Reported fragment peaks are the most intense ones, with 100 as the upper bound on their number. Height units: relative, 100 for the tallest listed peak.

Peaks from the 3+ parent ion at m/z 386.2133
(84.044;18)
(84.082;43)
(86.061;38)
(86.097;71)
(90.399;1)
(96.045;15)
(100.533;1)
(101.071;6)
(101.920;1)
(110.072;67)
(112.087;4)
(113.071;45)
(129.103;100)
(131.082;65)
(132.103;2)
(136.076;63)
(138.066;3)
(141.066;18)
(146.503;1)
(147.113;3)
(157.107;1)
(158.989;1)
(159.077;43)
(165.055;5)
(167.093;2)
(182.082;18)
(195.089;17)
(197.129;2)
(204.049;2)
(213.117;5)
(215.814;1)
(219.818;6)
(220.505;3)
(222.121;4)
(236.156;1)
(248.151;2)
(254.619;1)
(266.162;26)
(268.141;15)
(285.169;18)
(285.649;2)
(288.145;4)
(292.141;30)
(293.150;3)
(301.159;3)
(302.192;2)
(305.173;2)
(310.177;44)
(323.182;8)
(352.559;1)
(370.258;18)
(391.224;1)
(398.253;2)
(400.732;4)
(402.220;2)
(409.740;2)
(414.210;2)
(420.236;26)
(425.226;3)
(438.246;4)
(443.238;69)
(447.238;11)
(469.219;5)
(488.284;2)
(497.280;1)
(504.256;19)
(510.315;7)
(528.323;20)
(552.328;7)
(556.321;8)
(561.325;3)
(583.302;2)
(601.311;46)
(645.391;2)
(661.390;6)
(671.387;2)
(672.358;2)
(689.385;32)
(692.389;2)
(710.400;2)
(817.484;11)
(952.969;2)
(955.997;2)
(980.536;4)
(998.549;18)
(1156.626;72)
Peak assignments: [(1156.626, "precursor"), (86.097, "immonium L/I"), (443.238, "b4"), (110.072, "immonium H"), (131.082, "a2"), (136.076, "immonium Y"), (601.311, "y5"), (310.177, "y2"), (159.077, "b2"), (84.082, "immonium K-NH3"), (292.141, "int. PGH"), (266.162, "int. HK"), (420.236, "int. PGHK"), (504.256, "y4"), (141.066, "b2-H2O"), (285.169, "int. QR"), (84.044, "immonium Q-NH3"), (182.082, "y1"), (998.549, "y8"), (195.089, "int. GH"), (447.238, "y3"), (556.321, "b5"), (323.182, "int. GHK"), (101.071, "immonium Q"), (213.117, "b4-H2O 2+"), (112.087, "immonium R-NH3"), (222.121, "b4 2+"), (425.226, "b4-H2O"), (301.159, "y5 2+"), (293.150, "y2-NH3"), (398.253, "int. QRL"), (710.400, "b7"), (692.389, "b7-H2O"), (167.093, "int. GH-CO"), (488.284, "b9 2+")]
Match: GTQRLPGHKY
Confidence: 99%
Mods: none
Monoisotopic mass: 1155.6149 Da
Matched intensity: 68%
Bond coverage: 7 of 9
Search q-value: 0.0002

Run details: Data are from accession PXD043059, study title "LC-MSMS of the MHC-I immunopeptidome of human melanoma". The biological material was derived from Homo sapiens. Conditions of this sample: extract: MHC class I immunoprecipitated peptides. Digestion protocol: none (no protease). Data were collected on orbitrap.